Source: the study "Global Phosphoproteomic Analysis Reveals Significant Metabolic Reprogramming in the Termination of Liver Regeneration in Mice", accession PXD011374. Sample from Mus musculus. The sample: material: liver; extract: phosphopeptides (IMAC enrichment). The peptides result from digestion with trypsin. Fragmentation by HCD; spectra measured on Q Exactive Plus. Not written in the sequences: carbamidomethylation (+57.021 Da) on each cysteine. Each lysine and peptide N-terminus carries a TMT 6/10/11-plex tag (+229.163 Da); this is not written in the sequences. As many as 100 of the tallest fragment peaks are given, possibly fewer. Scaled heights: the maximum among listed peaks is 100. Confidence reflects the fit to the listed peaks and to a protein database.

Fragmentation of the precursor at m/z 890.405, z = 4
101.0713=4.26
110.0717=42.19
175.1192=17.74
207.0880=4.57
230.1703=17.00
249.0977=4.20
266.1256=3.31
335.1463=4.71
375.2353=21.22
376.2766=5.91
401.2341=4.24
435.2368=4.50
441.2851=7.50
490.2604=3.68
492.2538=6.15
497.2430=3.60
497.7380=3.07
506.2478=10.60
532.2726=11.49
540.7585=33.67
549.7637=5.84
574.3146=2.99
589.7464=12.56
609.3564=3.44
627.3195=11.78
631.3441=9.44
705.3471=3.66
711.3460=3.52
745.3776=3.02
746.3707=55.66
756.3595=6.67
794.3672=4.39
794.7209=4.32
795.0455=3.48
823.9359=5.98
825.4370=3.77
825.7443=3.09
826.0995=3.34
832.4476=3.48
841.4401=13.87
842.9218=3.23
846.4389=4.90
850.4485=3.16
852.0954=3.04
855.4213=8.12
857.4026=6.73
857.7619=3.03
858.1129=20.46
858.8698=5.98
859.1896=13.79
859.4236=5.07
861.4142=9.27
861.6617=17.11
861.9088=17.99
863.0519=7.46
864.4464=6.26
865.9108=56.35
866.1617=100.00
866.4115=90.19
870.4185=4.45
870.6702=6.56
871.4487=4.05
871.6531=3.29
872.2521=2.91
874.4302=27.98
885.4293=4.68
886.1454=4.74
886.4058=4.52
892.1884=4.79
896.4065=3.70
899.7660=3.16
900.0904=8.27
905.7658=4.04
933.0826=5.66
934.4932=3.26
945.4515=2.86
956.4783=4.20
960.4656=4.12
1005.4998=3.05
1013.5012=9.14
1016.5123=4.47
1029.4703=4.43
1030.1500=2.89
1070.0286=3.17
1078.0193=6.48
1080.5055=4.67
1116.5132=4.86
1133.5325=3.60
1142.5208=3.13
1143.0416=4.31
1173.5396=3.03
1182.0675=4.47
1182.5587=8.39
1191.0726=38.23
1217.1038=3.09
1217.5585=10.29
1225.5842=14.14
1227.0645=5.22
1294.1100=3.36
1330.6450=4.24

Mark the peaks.
| m/z | ion |
|---|---|
| 101.0713 | Q immonium |
| 110.0717 | H immonium |
| 175.1192 | y1+ |
| 230.1703 | cleaved tag |
| 266.1256 | internal-QH |
| 375.2353 | y3+ |
| 401.2341 | b2+ |
| 490.2604 | y4+ |
| 497.2430 | b7-H2O++ |
| 497.7380 | b7-NH3++ |
| 506.2478 | b7++ |
| 532.2726 | b3+ |
| 540.7585 | b8-H3PO4++ |
| 589.7464 | b8++ |
| 627.3195 | y5+ |
| 631.3441 | b4+ |
| 746.3707 | b5+ |
| 756.3595 | y6+ |
| 846.4389 | a6+ |
| 857.4026 | b6-NH3+ |
| 865.9108 | precursor-H3PO4++++ |
| 866.1617 | precursor-H3PO4++++ M+1 |
| 866.4115 | precursor-H3PO4++++ M+2 |
| 874.4302 | b6+ |
| 886.1454 | precursor-NH3++++ |
| 956.4783 | y8+ |
| 1013.5012 | y17++ |
| 1078.0193 | y18++ |
| 1080.5055 | b8-H3PO4+ |
| 1116.5132 | y9+ |
| 1133.5325 | y19-H2O++ |
| 1182.0675 | y20-H2O++ |
| 1182.5587 | y20-NH3++ |
| 1191.0726 | y20++ |
| 1217.5585 | y10+ |
| 1225.5842 | y21-H3PO4++ |
| 1294.1100 | y22-H3PO4++ |
| 1330.6450 | y11+ |

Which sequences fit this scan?
GNMVDQHS(+79.97)PEEGTRPHFITCTVEHDSIR
Probability: 99%
Other candidates: n/a

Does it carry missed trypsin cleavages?
None present.

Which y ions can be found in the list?
y1, y3, y4, y5, y6, y8, y9, y10, y11, y17, y18 and y20.